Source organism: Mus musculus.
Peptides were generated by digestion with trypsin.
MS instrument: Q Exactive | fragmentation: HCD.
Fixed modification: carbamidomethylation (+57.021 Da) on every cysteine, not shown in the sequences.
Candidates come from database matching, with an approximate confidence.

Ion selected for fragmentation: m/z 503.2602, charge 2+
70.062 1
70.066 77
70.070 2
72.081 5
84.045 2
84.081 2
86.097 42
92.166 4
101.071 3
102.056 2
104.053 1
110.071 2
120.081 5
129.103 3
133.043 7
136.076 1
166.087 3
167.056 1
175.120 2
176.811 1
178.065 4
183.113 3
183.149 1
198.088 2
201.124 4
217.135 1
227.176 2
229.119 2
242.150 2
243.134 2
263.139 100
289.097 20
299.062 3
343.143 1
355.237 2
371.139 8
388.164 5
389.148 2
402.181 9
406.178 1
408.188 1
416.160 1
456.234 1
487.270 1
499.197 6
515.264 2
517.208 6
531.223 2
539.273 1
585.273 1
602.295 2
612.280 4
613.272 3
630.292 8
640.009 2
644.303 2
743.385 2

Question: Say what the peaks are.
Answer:
Imm-P 70.066
Imm-V 72.081
Imm-E-H2O 84.045
Imm-L/I 86.097
Imm-Q 101.071
a(1) 102.056
Imm-F 120.081
Imm-C(cam) 133.043
y(1) 166.087
a(2) 201.124
int. LL 227.176
b(2) 229.119
int. QL 242.150
y(2) 263.139
int. CQ 289.097
int. QLL 355.237
b(3)-H2O 371.139
int. VCQ 388.164
b(3) 389.148
int. CQL 402.181
b(4)-H2O 499.197
int. CQLL 515.264
b(4) 517.208
a(5) 602.295
b(5)-H2O 612.280
b(5)-NH3 613.272
b(5) 630.292

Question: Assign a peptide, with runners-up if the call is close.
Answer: EVCQLLPF (confidence 99%)

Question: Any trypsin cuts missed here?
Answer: Missed sites: 0.

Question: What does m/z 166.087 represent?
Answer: m/z 166.087, ion y(1), the last residue (F), charge 1+.

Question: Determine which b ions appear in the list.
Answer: b2, b3, b4 and b5.

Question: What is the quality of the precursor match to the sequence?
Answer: Compared with the calculated m/z (503.2573), the error amounts to +5.7 ppm.